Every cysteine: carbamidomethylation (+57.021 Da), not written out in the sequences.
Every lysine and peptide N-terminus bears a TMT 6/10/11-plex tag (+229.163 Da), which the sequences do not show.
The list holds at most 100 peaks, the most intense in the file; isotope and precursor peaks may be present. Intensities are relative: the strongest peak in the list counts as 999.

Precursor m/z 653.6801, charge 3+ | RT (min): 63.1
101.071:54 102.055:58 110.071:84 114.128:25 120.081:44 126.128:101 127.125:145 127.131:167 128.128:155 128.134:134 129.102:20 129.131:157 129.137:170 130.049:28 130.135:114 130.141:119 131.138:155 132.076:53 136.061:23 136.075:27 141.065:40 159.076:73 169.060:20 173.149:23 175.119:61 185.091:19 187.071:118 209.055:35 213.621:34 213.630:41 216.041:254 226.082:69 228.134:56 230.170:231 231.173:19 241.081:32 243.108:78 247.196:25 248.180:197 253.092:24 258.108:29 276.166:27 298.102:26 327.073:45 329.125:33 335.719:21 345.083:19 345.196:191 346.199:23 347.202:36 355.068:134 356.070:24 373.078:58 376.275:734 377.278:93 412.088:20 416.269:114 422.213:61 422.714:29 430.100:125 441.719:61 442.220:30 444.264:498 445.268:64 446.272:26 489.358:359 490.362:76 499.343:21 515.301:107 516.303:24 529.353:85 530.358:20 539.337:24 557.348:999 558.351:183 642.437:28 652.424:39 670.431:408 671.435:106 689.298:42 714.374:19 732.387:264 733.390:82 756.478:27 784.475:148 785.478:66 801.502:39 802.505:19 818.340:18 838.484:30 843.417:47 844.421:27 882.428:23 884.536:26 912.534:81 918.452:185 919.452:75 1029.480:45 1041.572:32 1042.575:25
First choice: DVIINQEGEY[Phospho]IK
Assignment confidence: 0.99
PTMs: phosphorylation on Y10 | Chemical formula: C79[13C]8H142N17[15N]2O29P | Calculated monoisotopic mass: 1958.0168 Da | Precursor error: +0.9 ppm | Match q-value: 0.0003 | Measured neutral mass: 1958.018 Da | Order taken from the database: G8-E9
Assigned peaks:
101.071: imm Q
102.055: imm E
126.128: reporter ion
127.125: reporter ion
127.131: reporter ion
128.128: reporter ion
128.134: reporter ion
129.131: reporter ion
129.137: reporter ion
130.135: reporter ion
130.141: reporter ion
131.138: reporter ion
136.075: imm Y
159.076: internal EG-CO
169.060: internal EG-H2O
187.071: internal EG
216.041: imm Y(ph)
228.134: internal IN
230.170: tag ion
231.173: tag ion iso1
243.108: internal NQ
258.108: internal QE
345.083: internal EY[Phospho]-CO
345.196: b1
346.199: b1 iso1
355.068: internal EY[Phospho]-H2O
356.070: internal EY[Phospho]-H2O iso1
373.078: internal EY[Phospho]
376.275: y1
377.278: y1 iso1
412.088: internal GEY[Phospho]-H2O
416.269: a2
422.213: y4-H2O(2+)
422.714: y4-H2O(2+) iso1
430.100: internal GEY[Phospho]
444.264: b2
445.268: b2 iso1
446.272: b2 iso2
489.358: y2
490.362: y2 iso1
529.353: a3
530.358: a3 iso1
539.337: b3-H2O
557.348: b3
558.351: b3 iso1
642.437: a4
670.431: b4
671.435: b4 iso1
714.374: y3-H2O
732.387: y3
733.390: y3 iso1
756.478: a5
784.475: b5
785.478: b5 iso1
843.417: y4-H2O
844.421: y4-H2O iso1
884.536: a6
912.534: b6
918.452: y5
919.452: y5 iso1
1029.480: y6-H2O
1041.572: b7
1042.575: b7 iso1

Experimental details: Source species: Homo sapiens. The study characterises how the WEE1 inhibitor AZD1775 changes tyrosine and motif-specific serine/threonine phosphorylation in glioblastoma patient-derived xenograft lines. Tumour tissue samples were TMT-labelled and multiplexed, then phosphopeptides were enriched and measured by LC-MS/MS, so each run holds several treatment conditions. Enzyme used for proteolysis: trypsin. Fragmentation | HCD.